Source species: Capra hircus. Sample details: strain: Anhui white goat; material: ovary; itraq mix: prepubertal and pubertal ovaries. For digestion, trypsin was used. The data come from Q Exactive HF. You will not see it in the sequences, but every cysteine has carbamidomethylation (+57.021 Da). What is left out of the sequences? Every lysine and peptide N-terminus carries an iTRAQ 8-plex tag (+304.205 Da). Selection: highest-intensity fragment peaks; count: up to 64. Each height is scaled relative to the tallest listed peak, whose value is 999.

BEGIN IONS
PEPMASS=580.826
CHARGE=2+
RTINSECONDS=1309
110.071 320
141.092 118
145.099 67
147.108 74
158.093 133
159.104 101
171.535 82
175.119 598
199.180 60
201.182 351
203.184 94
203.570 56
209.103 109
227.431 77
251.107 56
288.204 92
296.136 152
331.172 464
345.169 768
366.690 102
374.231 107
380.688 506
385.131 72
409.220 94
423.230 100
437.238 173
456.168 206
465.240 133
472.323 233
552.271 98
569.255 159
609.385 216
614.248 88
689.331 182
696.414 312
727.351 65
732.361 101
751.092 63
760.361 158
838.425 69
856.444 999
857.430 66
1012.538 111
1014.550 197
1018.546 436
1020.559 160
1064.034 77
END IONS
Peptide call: CSHALIR
ID confidence: 0.98
Other contenders: nothing close
Modifications: only the fixed ones
Formula: C42[13C]7H85N16[15N]O13S
Calculated mass: 1159.6439 Da
Intensity explained: 38%
Residues whose order the peaks leave open: none
Matched peaks: 175.119 y1 | 288.204 y2 | 472.323 y4 | 609.385 y5 | 696.414 y6 | 465.240 b1 | 552.271 b2 | 689.331 b3 | 760.361 b4 | 380.688 b4++ | 437.238 b5++ | 158.093 y1-NH3 | 296.136 internal-SHA | 409.220 internal-SHAL | 110.071 imm. H